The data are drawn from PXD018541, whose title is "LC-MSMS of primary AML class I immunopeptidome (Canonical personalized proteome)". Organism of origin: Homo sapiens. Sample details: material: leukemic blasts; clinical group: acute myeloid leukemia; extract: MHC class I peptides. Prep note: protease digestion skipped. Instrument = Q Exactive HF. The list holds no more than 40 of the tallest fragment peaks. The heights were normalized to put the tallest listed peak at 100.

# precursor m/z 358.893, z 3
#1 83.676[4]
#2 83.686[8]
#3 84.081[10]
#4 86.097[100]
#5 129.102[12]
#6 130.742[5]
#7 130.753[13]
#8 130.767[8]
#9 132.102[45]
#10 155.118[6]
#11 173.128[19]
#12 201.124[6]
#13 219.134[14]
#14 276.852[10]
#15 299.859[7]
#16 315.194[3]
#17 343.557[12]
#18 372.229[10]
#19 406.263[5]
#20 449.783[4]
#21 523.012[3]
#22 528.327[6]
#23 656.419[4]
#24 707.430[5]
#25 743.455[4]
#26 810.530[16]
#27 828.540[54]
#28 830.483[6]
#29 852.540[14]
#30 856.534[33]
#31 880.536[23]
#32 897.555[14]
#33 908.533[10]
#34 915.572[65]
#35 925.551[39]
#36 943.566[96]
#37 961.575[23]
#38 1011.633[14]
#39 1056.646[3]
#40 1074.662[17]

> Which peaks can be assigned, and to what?
84.081 = imm. K-NH3; 86.097 = imm. L/I; 132.102 = y1; 201.124 = y2-H2O; 219.134 = y2; 372.229 = b6 2+; 528.327 = b4; 656.419 = b5; 743.455 = b6; 828.540 = a7; 856.534 = b7; 915.572 = a8; 925.551 = b8-H2O; 943.566 = b8; 1074.662 = prec

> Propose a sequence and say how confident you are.
DRKKKSISL
How sure: firm

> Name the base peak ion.
m/z 86.097 = imm. L/I; the immonium ion of leucine or isoleucine.